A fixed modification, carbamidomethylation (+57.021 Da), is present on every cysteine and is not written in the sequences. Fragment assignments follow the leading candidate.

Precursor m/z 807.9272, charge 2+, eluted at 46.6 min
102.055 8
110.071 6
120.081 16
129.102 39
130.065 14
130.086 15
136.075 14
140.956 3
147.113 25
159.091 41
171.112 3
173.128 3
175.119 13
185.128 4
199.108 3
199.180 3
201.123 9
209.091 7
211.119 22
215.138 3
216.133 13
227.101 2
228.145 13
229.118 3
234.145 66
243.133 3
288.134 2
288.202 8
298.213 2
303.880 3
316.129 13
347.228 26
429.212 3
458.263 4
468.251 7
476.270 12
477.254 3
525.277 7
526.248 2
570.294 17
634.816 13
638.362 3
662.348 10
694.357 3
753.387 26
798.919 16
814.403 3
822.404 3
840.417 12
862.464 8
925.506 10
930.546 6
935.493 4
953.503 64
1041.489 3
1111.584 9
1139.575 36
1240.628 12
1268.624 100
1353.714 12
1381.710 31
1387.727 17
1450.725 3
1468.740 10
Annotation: 102.055 imm E, 129.102 y1-H2O, 130.086 y1-NH3, 147.113 y1, 159.091 imm W, 173.128 int SL-CO, 201.123 int SL, 211.119 b2-NH3, 215.138 int EI-CO, 216.133 y2-H2O, 228.145 b2, 229.118 int ID, 234.145 y2, 243.133 int EI, 288.134 int WE-CO, 316.129 int WE, 347.228 y3, 429.212 int LWE, 458.263 y4-H2O, 468.251 b9-H2O 2+, 476.270 y4, 477.254 b9 2+, 525.277 b5, 526.248 int PAEID, 570.294 b10 2+, 634.816 b11 2+, 638.362 b6, 662.348 y5, 694.357 y12 2+, 753.387 b7, 798.919 precursor-H2O 2+, 822.404 b8-H2O, 840.417 b8, 862.464 y7, 925.506 a9, 935.493 b9-H2O, 953.503 b9, 1111.584 a10, 1139.575 b10, 1240.628 a11, 1268.624 b11, 1353.714 a12, 1381.710 b12, 1450.725 b13-H2O, 1468.740 b13
Likeliest peptide: ARPAEIDSLWEISK (confident, 99%)
Theoretical neutral mass: 1613.8413 Da
Precursor error: -0.9 ppm
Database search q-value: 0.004
Specificity: one end was not made by the enzyme

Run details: The analysed material came from Homo sapiens. Conditions of this sample: material: right atrium biopsy; clinical group: mitral valve regurgitation; fraction: 11. Cleaved with trypsin. Instrument used: Q Exactive. Fragmentation used: HCD.